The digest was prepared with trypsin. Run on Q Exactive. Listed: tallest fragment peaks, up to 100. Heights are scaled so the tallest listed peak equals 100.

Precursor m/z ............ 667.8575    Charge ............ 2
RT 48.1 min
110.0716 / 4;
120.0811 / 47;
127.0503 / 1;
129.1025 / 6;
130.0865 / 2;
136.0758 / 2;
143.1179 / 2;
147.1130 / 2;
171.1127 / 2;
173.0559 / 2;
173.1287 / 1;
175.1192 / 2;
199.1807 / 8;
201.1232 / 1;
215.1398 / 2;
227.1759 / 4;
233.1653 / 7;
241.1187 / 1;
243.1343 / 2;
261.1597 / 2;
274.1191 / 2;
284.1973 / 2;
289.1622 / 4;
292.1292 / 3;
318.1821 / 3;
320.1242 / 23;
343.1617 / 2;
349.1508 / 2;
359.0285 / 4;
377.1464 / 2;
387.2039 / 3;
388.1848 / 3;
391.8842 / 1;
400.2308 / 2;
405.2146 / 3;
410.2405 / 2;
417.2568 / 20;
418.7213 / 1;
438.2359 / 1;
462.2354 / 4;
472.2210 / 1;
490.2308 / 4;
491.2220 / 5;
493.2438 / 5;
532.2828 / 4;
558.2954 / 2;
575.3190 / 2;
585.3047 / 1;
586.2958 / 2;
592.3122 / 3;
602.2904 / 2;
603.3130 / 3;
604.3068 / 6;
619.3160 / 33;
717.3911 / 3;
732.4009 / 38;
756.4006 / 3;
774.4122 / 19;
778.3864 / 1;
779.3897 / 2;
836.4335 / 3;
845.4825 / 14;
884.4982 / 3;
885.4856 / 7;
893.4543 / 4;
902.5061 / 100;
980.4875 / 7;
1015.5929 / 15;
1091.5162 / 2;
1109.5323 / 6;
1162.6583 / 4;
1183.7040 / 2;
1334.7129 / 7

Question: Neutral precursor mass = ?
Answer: A neutral mass of 1333.700 Da follows from (m/z − 1.00728) × 2.

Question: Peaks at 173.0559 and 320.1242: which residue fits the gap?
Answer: The distance between the peaks is 147.0683, which fits the residue mass of phenylalanine (F), 147.0684.

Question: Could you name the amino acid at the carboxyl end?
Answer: K = lysine.

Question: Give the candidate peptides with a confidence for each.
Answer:
1. GDFIGLISDNRK	very high

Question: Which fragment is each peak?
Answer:
- 147.1130: y1
- 417.2568: y3
- 532.2828: y4
- 619.3160: y5
- 732.4009: y6
- 845.4825: y7
- 902.5061: y8
- 1015.5929: y9
- 1162.6583: y10
- 173.0559: b2
- 320.1242: b3
- 490.2308: b5
- 603.3130: b6
- 129.1025: y1-H2O
- 130.0865: y1-NH3
- 400.2308: y3-NH3
- 602.2904: y5-NH3
- 884.4982: y8-H2O
- 885.4856: y8-NH3
- 472.2210: b5-H2O
- 585.3047: b6-H2O
- 586.2958: b11-NH3++
- 292.1292: a3
- 462.2354: a5
- 575.3190: a6
- 1334.7129: precursor
- 143.1179: int. IG-CO
- 171.1127: int. IG
- 173.1287: int. IS-CO
- 199.1807: int. LI-CO
- 201.1232: int. IS
- 227.1759: int. LI
- 233.1653: int. FI-CO
- 261.1597: int. FI
- 284.1973: int. IGL
- 318.1821: int. FIG
- 120.0811: immonium F

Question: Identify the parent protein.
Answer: Long-chain fatty acid--CoA ligase (FUT82_13610, A0AAE6IV50, Treponema phagedenis), residues 58 to 69; it is shared, with other genes numbering 1.

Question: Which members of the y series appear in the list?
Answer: y1, y3, y4, y5, y6, y7, y8, y9 and y10.

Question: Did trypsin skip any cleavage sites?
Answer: After R11; 1 in total.

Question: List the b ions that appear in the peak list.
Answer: b2, b3, b5 and b6.